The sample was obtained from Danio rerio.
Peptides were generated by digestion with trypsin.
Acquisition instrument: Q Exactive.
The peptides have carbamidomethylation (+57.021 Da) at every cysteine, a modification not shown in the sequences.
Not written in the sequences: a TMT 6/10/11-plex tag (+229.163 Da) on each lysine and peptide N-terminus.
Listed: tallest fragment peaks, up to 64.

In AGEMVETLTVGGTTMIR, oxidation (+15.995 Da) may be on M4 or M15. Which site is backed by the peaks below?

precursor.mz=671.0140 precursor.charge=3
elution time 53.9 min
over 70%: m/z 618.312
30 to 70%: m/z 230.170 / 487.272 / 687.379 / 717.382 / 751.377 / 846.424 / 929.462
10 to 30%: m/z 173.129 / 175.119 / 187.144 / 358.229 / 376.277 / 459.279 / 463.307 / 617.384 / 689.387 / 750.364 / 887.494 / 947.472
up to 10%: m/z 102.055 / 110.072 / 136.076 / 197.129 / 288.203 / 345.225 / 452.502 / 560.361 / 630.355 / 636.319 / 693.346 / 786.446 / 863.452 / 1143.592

The ions b4 at 618.312, y7 at 751.377 and b6 at 846.424 fit M15 and not M4. The modification is on M15: AGEMVETLTVGGTTM(ox)IR.

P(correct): 0.99
Peak labels:
- 175.119: y1
- 288.203: y2
- 751.377: y7
- 358.229: b2
- 487.272: b3
- 618.312: b4
- 717.382: b5
- 846.424: b6
- 947.472: b7
- 630.355: y6-CH4SO
- 687.379: y7-CH4SO
- 786.446: y8-CH4SO
- 887.494: y9-CH4SO
- 929.462: b7-H2O
- 1143.592: b9-H2O
- 459.279: a3
- 689.387: a5
- 102.055: imm E
- 230.170: whole tag